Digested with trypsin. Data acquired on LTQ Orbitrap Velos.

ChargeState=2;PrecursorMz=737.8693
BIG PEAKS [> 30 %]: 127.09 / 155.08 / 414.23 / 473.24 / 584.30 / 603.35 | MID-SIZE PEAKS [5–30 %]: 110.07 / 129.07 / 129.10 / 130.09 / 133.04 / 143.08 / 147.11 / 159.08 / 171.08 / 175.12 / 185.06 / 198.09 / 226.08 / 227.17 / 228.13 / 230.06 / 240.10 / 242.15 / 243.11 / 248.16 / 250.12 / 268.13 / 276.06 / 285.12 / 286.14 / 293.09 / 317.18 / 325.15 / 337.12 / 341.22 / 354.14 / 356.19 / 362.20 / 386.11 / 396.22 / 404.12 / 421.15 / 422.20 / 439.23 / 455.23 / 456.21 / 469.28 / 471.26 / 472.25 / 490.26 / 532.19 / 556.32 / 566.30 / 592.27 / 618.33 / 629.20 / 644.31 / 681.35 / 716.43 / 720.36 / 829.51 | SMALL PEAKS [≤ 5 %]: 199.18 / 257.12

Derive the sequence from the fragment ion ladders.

The neutral mass of the precursor (m/z 737.8693, 2+) is 1473.724 Da.

We read the y series from the C-terminus, starting from water plus a proton (19.018):
y1 147.11: +128.09 = K
y2 248.16: +101.05 = T
y3 362.20: +114.04 = N
y4 490.26: +128.06 = Q
y5 603.35: +113.09 = L/I
y6 716.43: +113.08 = L/I
y7 829.51: +113.08 = L/I
Mass difference, last y ion to MH+: 645.22 = a gap of unknown composition

The b ions, taken from the N-terminus, build up from a proton (1.007):
b2 276.06: +275.05 = a gap that fits C(+57.02) + D (order open)
b3 404.12: +128.06 = Q
b4 532.19: +128.07 = Q

b 532.19 plus y 829.51 differs from the neutral mass plus two protons by 114.04 = N

These singly charged ions give only part of the sequence: <275.05>QQNLLLQNTK. Read L as L or I.

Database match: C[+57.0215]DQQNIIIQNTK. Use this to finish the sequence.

275.05 Da is C[+57.0215]D, whose residues add up to 275.058.
Total: 1473.725 Da calculated, 1473.724 Da from the precursor.

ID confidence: 99%
Peak labels: y5 (603.35), y4-NH3 (473.24), y1-H2O (129.10), y3 (362.20), b2 (276.06), a1 (133.04), y4-H2O (472.25), y4 (490.26), y2 (248.16), b3 (404.12), y6 (716.43), y1 (147.11), y7 (829.51), internal QNI (356.19), internal NII (341.22), y1-NH3 (130.09), b3-H2O (386.11), b5-NH3 (629.20), b4 (532.19)